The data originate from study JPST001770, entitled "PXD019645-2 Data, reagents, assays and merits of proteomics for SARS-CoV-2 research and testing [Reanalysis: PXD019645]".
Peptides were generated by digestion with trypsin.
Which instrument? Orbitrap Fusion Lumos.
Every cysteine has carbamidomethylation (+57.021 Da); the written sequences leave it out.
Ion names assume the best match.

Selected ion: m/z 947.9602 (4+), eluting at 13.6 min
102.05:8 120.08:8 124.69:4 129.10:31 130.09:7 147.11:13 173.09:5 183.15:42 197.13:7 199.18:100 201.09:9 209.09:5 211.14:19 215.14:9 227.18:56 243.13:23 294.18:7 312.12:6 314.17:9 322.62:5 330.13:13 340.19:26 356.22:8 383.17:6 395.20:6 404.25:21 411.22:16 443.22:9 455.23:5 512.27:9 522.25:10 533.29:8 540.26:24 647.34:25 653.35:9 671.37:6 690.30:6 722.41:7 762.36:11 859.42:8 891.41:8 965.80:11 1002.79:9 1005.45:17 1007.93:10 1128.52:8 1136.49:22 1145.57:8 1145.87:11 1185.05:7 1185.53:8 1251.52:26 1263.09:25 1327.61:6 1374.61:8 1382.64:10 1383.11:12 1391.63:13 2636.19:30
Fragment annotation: y1+ (147.11), y4+ (404.25), y5+ (533.29), y6+ (647.34), y7+ (762.36), y8+ (891.41), y9+ (1005.45), y10+ (1136.49), y11+ (1251.52), y12++ (690.30), y20++ (1185.05), y22++ (1263.09), b2+ (227.18), b3+ (356.22), y1-H2O+ (129.10), y1-NH3+ (130.09), y23-NH3+ (2636.19), a2+ (199.18), int. EA-CO (173.09), int. PL-CO (183.15), int. EA (201.09), int. PL (211.14), int. LE-CO (215.14), int. LE (243.13), int. EAE-H2O (312.12), int. LEA (314.17), int. EAE (330.13), int. LEP (340.19), int. PLEA (411.22), int. LEAE (443.22), int. PLEAE (540.26), int. PLEAEI (653.35), Imm-E (102.05), Imm-F (120.08)
Best candidate: LLEPLEAEIQQGVNLKEEDFNKDMNEDNEGTVK (90%)
Modified residues: none | Elemental formula: C161H258N42O61S | Monoisotopic mass: 3787.8098 Da | Explained intensity: 77% | Bond coverage: 14 of 32